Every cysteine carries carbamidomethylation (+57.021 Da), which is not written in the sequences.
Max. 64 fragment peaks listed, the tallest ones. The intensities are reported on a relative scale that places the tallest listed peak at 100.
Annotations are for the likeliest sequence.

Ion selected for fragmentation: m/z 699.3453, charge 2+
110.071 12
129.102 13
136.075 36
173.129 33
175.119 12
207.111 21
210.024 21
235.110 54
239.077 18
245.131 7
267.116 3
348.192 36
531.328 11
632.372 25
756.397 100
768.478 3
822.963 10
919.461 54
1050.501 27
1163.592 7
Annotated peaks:
  136.075 imm. Y
  175.119 y(1)
  207.111 a(2)
  235.110 b(2)
  245.131 int. LM
  348.192 b(3)
  756.397 y(6)
  919.461 y(7)
  1050.501 y(8)
  1163.592 y(9)
Possible peptides:
#1 YALMYPQQVER (confidence 0.99)
Formula: C63H96N16O18S; Mass error: -3.5 ppm; Backbone bonds with an ion: 5 of 10; Species: Pseudomonas putida; Measured neutral mass: 1396.676 Da; Stretches of unproven order: Y1-A2, P6-E10

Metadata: Sample from Pseudomonas putida KT2440. Sample details: strain: PaW85 (KT2440 isogenic); material: whole cells; genotype: rluA deletion; medium: M9 glucose + casamino acids; time: mid-log phase. Enzyme used for proteolysis: trypsin. MS used: LTQ Orbitrap XL.